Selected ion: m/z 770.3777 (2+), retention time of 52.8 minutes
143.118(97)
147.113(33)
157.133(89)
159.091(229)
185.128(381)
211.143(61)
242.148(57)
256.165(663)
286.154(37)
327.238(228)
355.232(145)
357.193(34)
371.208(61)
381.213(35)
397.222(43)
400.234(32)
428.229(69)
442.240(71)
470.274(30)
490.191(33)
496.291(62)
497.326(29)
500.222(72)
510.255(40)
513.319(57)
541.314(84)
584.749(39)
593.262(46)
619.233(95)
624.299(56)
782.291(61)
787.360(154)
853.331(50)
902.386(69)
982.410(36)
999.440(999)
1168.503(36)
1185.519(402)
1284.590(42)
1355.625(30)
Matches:
- LAAVWPDYNEYAK: 99%
Chemical formula: C73H102N16O21
Calculated monoisotopic mass: 1538.7405 Da
Explained intensity: 88%
Source protein: Nitroreductase (RAM_35585, A0A9R0P3I8)
Protein positions: 108-120
Order not shown by the fragments: L1-A2, Y11-A12
What each peak is: 147.113 (y1) | 157.133 (a2) | 159.091 (imm(W)) | 185.128 (b2) | 242.148 (int. AAV) | 256.165 (b3) | 286.154 (int. VW) | 327.238 (a4) | 355.232 (b4) | 357.193 (int. AVW) | 381.213 (y3) | 428.229 (int. AAVW) | 490.191 (int. PDYN) | 500.222 (y8++) | 510.255 (y4) | 513.319 (a5) | 541.314 (b5) | 584.749 (y9-NH3++) | 593.262 (y9++) | 619.233 (int. PDYNE) | 624.299 (y5) | 787.360 (y6) | 902.386 (y7) | 982.410 (y8-NH3) | 999.440 (y8) | 1168.503 (y9-NH3) | 1185.519 (y9) | 1284.590 (y10) | 1355.625 (y11)

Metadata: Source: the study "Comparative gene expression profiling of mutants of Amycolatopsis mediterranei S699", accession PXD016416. Species sampled: Amycolatopsis mediterranei S699. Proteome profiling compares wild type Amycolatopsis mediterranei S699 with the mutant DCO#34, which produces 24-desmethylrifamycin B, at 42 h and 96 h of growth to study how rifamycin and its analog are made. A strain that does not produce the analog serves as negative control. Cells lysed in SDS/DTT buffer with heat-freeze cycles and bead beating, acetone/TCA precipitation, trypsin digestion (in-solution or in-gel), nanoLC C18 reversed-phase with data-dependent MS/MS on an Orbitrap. The sample: material: cells. The digesting enzyme was trypsin. MS used: Q Exactive.